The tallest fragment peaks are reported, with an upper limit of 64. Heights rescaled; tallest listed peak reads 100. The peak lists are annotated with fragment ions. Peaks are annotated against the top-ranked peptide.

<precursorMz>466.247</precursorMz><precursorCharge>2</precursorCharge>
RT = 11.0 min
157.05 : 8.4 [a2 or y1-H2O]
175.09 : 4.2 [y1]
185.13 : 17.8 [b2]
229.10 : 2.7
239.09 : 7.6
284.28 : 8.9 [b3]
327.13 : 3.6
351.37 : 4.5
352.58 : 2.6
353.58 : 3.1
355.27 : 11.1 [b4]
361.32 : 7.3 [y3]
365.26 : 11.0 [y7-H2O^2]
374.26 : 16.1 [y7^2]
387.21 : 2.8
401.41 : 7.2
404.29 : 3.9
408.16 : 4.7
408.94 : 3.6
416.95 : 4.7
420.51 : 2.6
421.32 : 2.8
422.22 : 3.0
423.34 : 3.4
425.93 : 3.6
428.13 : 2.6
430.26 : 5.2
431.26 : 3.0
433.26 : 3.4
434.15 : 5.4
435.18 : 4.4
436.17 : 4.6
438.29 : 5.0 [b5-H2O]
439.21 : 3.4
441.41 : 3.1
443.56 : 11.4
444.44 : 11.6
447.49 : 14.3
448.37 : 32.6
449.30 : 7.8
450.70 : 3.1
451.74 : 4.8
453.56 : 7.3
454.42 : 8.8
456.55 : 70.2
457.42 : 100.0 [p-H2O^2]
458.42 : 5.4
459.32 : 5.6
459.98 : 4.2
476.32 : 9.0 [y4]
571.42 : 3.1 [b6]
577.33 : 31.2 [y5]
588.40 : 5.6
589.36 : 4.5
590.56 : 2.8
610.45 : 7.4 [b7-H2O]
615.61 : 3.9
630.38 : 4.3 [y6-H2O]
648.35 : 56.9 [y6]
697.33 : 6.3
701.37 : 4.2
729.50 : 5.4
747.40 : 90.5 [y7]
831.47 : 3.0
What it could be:
1. AIVATDGER | 0.99
Chemical formula: C38H66N12O15 | Calculated monoisotopic mass: 930.4771 Da | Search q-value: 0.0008 | Measured neutral mass: 930.479 Da | Residues the ladder does not order: A1-I2, G7-E8

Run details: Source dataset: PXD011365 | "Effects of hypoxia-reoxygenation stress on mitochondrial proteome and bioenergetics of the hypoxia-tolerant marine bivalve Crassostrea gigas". Sample from Magallana gigas. Sample conditions: material: gill mitochondria. Proteolysis: trypsin. Fragmentation was carried out by CID. Fragment masses are of low resolution, good to about 0.5 m/z.